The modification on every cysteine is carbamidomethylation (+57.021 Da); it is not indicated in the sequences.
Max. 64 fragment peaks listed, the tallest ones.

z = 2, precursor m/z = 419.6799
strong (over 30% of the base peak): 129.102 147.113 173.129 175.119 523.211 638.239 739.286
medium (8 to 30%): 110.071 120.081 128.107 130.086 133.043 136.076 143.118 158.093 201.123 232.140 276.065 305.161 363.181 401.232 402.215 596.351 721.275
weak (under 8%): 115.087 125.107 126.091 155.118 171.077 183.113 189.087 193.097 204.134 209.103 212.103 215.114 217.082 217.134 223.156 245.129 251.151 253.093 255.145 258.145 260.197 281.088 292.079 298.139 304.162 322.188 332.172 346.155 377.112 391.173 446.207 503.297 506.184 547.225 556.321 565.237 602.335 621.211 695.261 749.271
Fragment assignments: 133.043 = imm C(cam), 158.093 = y1-NH3, 173.129 = a2, 175.119 = y1, 183.113 = b2-H2O, 189.087 = TD-CO internal, 201.123 = b2, 215.114 = y2-NH3, 217.082 = TD internal, 232.140 = y2, 276.065 = DC internal, 292.079 = CM internal, 298.139 = b3-H2O, 346.155 = y3-NH3, 363.181 = y3, 377.112 = TDC internal, 506.184 = y4-NH3, 523.211 = y4, 621.211 = y5-NH3, 638.239 = y5, 721.275 = y6-H2O, 739.286 = y6
Best match: VTDCMGR
Certainty: high
Bond coverage: 6 of 6
Organism: Homo sapiens
Neutral mass: 837.345 Da

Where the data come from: The biological source of the sample is Homo sapiens. Conditions of this sample: clinical group: histologically normal; time: adult; material: gallbladder; extract: SDS-PAGE gel protein fractionation; method: gel fractionation, LTQ Orbitrap Elite; fraction: 16. Proteins were cut into peptides with trypsin. Fragment ions were generated by HCD.